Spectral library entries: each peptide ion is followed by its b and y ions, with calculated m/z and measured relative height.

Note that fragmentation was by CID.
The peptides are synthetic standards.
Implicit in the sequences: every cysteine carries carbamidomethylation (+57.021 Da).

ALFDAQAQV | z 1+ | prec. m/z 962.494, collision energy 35
445.241	7	y4
447.224	6	b4
516.278	5	y5
518.261	13	b5
631.305	5	y6
646.320	43	b6
717.357	83	b7
778.373	10	y7
845.415	100	b8

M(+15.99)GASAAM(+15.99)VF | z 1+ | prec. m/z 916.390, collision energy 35
412.190	9	y3
434.170	5	b5
483.227	6	y4
505.208	13	b6
554.264	4	y5
641.296	13	y6
652.243	24	b7
712.333	3	y7
751.311	100	b8
769.355	3	y8

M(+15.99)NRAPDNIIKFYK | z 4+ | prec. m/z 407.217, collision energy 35
209.597	10	b3 2+
245.116	10	b4 2+
349.715	6	y5 2+
379.882	25	y9 3+
418.187	8	b3
455.594	10	y11 3+
457.245	4	y3
463.279	8	y7 2+
464.719	2	b8 2+
489.224	4	b4
493.919	17	b12 3+
520.792	10	y8 2+
569.319	100	y9 2+
585.340	4	y4

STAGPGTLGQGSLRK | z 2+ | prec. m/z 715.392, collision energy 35
557.322	71	y11 2+
560.352	21	y5
585.833	100	y12 2+
621.352	86	y13 2+
642.339	7	b14 2+
671.875	14	y14 2+
685.352	7	b8
688.410	29	y6
745.432	64	y7
858.516	36	y8
959.563	14	y9
1016.585	7	y10
1113.637	29	y11
1170.659	14	y12

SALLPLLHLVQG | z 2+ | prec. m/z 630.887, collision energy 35
204.098	9	y2
272.160	21	b3
303.166	2	y3
385.245	24	b4
416.250	4	y4
438.769	5	y8 2+
479.808	2	b9 2+
482.297	1	b5
495.311	7	y9 2+
529.342	17	b10 2+
551.853	7	y10 2+
553.309	7	y5
587.371	4	y11 2+
593.371	100	b11 2+
595.381	5	b6
666.393	2	y6
708.465	5	b7
779.477	1	y7
845.524	2	b8
876.530	99	y8
958.608	11	b9
989.614	9	y9
1057.677	56	b10
1102.698	2	y10

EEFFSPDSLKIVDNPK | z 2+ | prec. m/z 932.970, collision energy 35
358.208	35	y3
406.161	6	b3
473.235	7	y4
507.303	4	y9 2+
553.229	3	b4
572.304	15	y5
613.343	11	y11 2+
640.261	5	b5
647.322	2	b11 2+
656.859	27	y12 2+
685.388	16	y6
730.393	19	y13 2+
754.369	1	b13 2+
803.927	48	y14 2+
813.483	17	y7
852.341	2	b7
859.917	4	b15 2+
868.449	20	y15 2+
926.567	2	y8
1013.599	24	y9
1052.457	4	b9
1128.626	6	y10
1180.552	2	b10
1225.679	100	y11
1293.636	7	b11
1312.711	39	y12
1392.705	6	b12
1459.779	9	y13
1507.731	33	b13
1606.848	2	y14
1621.774	9	b14

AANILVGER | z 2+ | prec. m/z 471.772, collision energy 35
143.081	2	b2
175.119	4	y1
257.124	14	b3
304.162	13	y2
343.713	6	y6 2+
361.183	86	y3
370.208	50	b4
400.735	23	y7 2+
436.253	3	y8 2+
460.251	73	y4
483.293	33	b5
573.336	100	y5
582.361	51	b6
639.382	9	b7
686.420	13	y6
768.425	5	b8
800.462	16	y7

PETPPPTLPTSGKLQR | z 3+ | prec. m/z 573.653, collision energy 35
227.103	13	b2
328.150	14	b3
416.262	1	y3
443.759	10	y8 2+
500.301	3	y9 2+
544.357	1	y4
550.825	2	y10 2+
599.351	9	y11 2+
647.878	28	y12 2+
688.410	2	y6
696.404	100	y13 2+
720.356	2	b7
746.928	83	y14 2+
789.458	1	y7
811.449	7	y15 2+
833.440	3	b8
886.510	6	y8